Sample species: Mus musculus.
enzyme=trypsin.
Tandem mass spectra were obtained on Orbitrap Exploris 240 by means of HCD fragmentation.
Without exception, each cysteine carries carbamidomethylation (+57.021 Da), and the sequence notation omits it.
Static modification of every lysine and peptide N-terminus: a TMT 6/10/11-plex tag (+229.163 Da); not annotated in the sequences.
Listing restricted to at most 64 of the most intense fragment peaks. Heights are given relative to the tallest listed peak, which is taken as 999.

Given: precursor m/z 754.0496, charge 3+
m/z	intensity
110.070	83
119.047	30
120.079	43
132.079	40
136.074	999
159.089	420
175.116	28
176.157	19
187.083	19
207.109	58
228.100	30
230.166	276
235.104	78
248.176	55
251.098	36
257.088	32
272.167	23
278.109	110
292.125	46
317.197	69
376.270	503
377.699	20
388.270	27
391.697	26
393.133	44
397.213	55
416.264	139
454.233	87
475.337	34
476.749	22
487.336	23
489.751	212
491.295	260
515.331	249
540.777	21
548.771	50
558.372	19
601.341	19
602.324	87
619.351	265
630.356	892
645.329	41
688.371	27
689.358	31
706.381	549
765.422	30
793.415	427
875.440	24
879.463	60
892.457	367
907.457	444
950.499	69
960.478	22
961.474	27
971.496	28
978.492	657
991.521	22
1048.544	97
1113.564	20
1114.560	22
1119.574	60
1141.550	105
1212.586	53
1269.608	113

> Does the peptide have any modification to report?
No, none to report.

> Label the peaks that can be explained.
immonium Y	136.074
b4	630.356
b7	978.492
y4	706.381
y1	376.270
b6	907.457
b5	793.415
immonium W	159.089
y5	892.457
tag ion	230.166
y3	619.351
y2	491.295
b3	515.331
b2	416.264
b10	1269.608
internal YN	278.109
b8	1141.550
y7	1048.544
y3-NH3	602.324
internal AY	235.104
b1	317.197
a7	950.499
a6	879.463
y8	1119.574
internal AY-CO	207.109
b9	1212.586
internal YAG	292.125
internal DYN	393.133
y4-NH3	689.358
a5	765.422
a2	388.270
b7-NH3	961.474
y4-H2O	688.371
a3	487.336
y6	991.521
b7-H2O	960.478
a8 13C	1114.560
a8	1113.564
y3-H2O	601.341

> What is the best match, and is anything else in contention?
SVVDYNAYAGVWSQDK
Match probability: 99%

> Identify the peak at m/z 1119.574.
Peak at m/z 1119.574, assigned y8: the last 8 residues (AGVWSQDK), charge 1+.

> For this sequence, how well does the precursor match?
Calc. m/z 754.0599, error -13.6 ppm.